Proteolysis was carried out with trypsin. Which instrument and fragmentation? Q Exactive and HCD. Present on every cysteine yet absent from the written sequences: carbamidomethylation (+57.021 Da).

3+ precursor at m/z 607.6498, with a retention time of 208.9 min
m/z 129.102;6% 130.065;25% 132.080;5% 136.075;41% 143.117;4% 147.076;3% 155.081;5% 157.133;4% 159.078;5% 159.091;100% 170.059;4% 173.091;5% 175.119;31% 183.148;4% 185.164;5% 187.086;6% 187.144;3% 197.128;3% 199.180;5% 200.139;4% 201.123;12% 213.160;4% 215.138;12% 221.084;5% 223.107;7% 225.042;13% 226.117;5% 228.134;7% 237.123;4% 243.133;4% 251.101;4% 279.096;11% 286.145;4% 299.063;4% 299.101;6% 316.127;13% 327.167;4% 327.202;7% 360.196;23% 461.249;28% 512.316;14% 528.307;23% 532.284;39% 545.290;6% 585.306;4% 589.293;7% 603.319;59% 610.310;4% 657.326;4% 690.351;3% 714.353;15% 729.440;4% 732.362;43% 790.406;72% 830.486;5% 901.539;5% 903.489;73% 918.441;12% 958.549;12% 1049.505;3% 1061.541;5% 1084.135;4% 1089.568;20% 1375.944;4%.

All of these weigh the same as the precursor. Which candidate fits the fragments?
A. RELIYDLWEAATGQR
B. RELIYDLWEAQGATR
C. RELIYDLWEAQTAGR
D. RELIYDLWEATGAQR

A fits best.

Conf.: 0.99
Annotation: {"136.075": "Y immonium", "155.081": "int(AT-H2O)", "159.091": "W immonium", "173.091": "int(AT)", "175.119": "y1", "215.138": "int(EL-CO)", "243.133": "int(EL)", "251.101": "int(YD-CO)", "279.096": "int(YD)", "316.127": "int(WE)", "360.196": "y3", "461.249": "y4", "512.316": "b4", "532.284": "y5", "545.290": "b8++", "585.306": "y6-H2O", "603.319": "y6", "714.353": "y7-H2O", "732.362": "y7", "790.406": "b6", "903.489": "b7", "918.441": "y8", "1089.568": "b8"}